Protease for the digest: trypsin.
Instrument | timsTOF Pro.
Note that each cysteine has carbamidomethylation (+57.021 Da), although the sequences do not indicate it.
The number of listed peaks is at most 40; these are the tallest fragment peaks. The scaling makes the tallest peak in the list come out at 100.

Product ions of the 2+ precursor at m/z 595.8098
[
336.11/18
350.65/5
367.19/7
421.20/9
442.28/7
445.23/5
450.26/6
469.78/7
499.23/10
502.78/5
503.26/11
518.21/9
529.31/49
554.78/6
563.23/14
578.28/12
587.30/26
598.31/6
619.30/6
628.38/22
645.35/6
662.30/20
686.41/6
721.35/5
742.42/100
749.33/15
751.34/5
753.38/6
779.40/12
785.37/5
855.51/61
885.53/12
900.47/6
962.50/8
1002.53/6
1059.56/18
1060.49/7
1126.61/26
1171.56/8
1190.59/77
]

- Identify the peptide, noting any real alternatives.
  - MGM[+15.9949]INVSPIGR, probability 95%

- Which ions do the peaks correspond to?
  336.11: b3
442.28: y4
529.31: y5
563.23: b5
628.38: y6
662.30: b6
742.42: y7
749.33: b7
855.51: y8
1059.56: y10

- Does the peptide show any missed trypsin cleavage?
  The peptide contains none.

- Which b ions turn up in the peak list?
  b3, b5, b6 and b7.